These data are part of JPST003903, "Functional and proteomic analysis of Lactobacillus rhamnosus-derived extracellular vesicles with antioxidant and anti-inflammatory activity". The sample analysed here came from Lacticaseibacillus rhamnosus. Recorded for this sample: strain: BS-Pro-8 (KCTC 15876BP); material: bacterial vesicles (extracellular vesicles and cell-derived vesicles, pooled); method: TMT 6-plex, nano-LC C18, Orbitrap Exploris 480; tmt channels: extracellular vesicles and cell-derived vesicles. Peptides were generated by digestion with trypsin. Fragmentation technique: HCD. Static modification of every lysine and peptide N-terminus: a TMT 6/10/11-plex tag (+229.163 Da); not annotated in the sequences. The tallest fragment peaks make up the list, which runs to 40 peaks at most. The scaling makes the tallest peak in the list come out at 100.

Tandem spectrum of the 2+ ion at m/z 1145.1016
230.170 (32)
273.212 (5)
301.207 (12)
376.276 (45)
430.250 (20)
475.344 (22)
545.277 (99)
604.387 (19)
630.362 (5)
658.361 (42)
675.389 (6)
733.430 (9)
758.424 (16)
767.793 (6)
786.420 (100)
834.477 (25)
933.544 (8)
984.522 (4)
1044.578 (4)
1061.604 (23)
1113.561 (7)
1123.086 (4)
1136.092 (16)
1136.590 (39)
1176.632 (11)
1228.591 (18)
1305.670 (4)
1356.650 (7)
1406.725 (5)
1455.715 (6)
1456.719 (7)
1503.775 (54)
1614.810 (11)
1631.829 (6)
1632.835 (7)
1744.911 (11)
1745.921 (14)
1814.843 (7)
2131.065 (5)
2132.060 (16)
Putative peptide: AEDIQPTEDQVTEEVK (confident)
Precursor error: +4.2 ppm | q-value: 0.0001 | From protein: Trigger factor (tig, A0AAP8LX14) | Protein's organism: Lacticaseibacillus rhamnosus
Fragment assignments:
230.170 (32) <cleaved tag>
273.212 (5) <a1>
301.207 (12) <b1>
376.276 (45) <y1>
430.250 (20) <b2>
475.344 (22) <y2>
545.277 (99) <b3>
604.387 (19) <y3>
630.362 (5) <a4>
658.361 (42) <b4>
675.389 (6) <none>
733.430 (9) <y4>
758.424 (16) <a5>
767.793 (6) <none>
786.420 (100) <b5>
834.477 (25) <y5>
933.544 (8) <y6>
984.522 (4) <b7>
1044.578 (4) <y7-NH3>
1061.604 (23) <y7>
1113.561 (7) <b8>
1123.086 (4) <none>
1136.092 (16) <precursor-H2O++>
1136.590 (39) <precursor-NH3++>
1176.632 (11) <y8>
1228.591 (18) <b9>
1305.670 (4) <y9>
1356.650 (7) <b10>
1406.725 (5) <y10>
1455.715 (6) <b11>
1456.719 (7) <b11 isotope>
1503.775 (54) <y11>
1614.810 (11) <y12-NH3>
1631.829 (6) <y12>
1632.835 (7) <y12 isotope>
1744.911 (11) <y13>
1745.921 (14) <y13 isotope>
1814.843 (7) <b14>
2131.065 (5) <none>
2132.060 (16) <none>